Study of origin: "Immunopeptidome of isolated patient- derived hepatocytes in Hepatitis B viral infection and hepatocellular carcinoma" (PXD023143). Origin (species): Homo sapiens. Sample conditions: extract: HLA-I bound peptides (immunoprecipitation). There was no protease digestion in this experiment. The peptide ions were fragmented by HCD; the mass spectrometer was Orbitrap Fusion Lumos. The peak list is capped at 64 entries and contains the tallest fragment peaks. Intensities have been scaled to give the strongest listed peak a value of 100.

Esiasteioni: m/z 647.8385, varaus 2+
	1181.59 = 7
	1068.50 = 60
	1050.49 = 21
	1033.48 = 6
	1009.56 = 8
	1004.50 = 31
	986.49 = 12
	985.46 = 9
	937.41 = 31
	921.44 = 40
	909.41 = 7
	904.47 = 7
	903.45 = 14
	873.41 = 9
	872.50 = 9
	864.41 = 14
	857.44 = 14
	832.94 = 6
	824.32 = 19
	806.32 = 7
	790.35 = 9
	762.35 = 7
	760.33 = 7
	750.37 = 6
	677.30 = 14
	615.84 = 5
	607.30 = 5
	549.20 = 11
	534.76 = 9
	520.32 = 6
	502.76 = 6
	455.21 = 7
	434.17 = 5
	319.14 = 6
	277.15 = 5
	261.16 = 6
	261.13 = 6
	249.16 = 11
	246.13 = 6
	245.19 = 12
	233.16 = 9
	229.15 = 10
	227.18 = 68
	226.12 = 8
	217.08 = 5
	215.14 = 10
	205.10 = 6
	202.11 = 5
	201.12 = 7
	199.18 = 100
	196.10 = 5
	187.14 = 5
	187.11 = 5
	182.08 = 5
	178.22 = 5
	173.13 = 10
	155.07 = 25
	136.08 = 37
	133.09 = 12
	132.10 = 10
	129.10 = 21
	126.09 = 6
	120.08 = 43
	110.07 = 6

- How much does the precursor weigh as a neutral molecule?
  Taking the proton mass 1.00728 off the m/z and then multiplying by 2 gives 1293.662 Da.

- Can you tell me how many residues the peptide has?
  Residues: 11.

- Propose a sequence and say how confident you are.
  ILFGNDDKM[+15.9949]LL - 99%

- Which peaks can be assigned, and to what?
  - 199.18: a2
- 227.18: b2
- 1068.50: y9
- 120.08: Imm-F
- 921.44: y8
- 1004.50: y9-CH4SO
- 1050.49: b9
- 864.41: y7
- 903.45: b8
- 857.44: y8-CH4SO
- 986.49: b9-CH4SO
- 245.19: y2
- 132.10: y1
- 534.76: y9²⁺
- 233.16: int LF-CO
- 1181.59: y10
- 502.76: y9-CH4SO²⁺
- 261.13: int M[+15.9949]L
- 261.16: int LF
- 520.32: y4
- 750.37: y6
- 319.14: int FGN
- 205.10: int FG
- 434.17: int FGND
- 615.84: parent-CH4SO²⁺

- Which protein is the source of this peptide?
  Cytosolic 10-formyltetrahydrofolate dehydrogenase (ALDH1L1, O75891), residues 278 to 288.

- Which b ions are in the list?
  b2, b8 and b9.

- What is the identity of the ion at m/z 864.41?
  m/z 864.41 is due to y7, that is, the last 7 residues (NDDKMLL), charge 1+.

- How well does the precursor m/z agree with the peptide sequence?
  The calculated m/z equals 647.8392; accordingly, the error equals -1.1 ppm.